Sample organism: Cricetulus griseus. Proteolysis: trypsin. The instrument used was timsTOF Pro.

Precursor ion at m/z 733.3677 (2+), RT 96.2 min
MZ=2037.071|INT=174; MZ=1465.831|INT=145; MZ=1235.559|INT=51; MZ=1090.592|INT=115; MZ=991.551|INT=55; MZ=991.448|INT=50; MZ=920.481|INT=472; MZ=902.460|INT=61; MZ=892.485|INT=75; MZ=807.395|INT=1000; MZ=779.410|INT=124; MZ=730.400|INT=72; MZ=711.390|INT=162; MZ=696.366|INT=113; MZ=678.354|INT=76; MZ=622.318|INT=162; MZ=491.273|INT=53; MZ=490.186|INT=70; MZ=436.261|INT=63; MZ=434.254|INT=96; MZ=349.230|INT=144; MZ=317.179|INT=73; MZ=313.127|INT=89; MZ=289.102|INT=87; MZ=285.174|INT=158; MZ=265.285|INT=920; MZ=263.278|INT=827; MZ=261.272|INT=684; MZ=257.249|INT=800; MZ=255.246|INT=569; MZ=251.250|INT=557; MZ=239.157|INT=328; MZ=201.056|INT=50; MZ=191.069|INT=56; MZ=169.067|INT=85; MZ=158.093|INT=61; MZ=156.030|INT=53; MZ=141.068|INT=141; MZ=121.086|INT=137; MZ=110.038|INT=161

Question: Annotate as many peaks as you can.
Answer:
191.07 → y2
434.25 → b1
491.27 → b2
622.32 → b3
807.40 → b5
920.48 → b6
1090.59 → b8
902.46 → b6-H2O
892.49 → a6

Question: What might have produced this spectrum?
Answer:
1. (+304.21)-EGMGQLVAANDG (prob. 99%)